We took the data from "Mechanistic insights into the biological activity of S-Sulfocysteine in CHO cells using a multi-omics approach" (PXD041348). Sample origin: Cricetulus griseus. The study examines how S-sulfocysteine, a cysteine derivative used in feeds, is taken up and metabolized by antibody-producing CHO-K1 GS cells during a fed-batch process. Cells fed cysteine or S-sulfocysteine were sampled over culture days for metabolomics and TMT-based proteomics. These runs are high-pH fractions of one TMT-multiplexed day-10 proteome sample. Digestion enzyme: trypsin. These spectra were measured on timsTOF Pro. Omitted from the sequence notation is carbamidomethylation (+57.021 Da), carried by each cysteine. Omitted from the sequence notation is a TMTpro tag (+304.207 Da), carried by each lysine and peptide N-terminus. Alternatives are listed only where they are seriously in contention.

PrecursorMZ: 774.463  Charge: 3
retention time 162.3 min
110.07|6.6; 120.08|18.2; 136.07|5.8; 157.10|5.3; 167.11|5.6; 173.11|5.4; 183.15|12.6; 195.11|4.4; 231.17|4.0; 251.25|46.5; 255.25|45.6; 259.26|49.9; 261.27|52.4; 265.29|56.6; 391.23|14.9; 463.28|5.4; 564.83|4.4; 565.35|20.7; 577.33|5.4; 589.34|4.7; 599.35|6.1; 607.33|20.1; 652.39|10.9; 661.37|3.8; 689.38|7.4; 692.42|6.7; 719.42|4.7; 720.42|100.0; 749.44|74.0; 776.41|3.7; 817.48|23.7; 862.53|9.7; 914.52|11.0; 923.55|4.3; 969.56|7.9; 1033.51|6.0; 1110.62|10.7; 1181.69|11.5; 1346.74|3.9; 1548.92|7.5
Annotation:
652.39,y4
749.44,y5 +P
862.53,y6 +L
607.33,b3 +SSQ
720.42,b4 +L
817.48,b5 +P
914.52,b6 +P
1181.69,b9-H2O
692.42,a4
120.08,F immonium
Interpretation: SSQLPPLTAFILPSGGK
Posterior probability: 0.99
Calculated monoisotopic mass: 2320.3652 Da
Matched intensity: 40%
Protein: Corrinoid adenosyltransferase MMAB (Mmab, A0A9J7FZ58)
Residues: 155-171
Measured neutral mass: 2320.367 Da
Residues the ladder does not order: S1-Q3, L7-I11, S14-K17